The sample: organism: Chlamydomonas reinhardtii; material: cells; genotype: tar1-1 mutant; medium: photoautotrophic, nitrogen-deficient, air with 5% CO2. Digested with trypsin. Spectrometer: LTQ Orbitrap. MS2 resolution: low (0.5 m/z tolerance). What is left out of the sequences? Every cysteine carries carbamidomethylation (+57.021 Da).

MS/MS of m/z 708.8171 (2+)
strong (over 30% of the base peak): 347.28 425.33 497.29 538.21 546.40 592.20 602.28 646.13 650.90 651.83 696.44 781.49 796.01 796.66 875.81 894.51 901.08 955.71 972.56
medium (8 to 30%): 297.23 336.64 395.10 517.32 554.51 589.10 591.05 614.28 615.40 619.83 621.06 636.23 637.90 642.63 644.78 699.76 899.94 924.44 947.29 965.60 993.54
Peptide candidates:
1) LNS[Phospho]GALS[Phospho]PGITAR (confident)
Formula: C53H95N17O24P2; Stretches of unproven order: L1-S3, G9-I10, T11-R13
Ions assigned: {"y7": 781.49, "y8": 894.51, "y3": 347.28, "y8-98": 796.66, "b10-98": 972.56, "b5-98": 425.33, "b6-98": 538.21, "y11-98(2+)": 546.40, "y6": 614.28, "precursor-18(2+)": 699.76, "b3-98": 297.23, "b3": 395.10, "b6": 636.23, "y9": 965.60, "y10-98": 924.44, "y5": 517.32}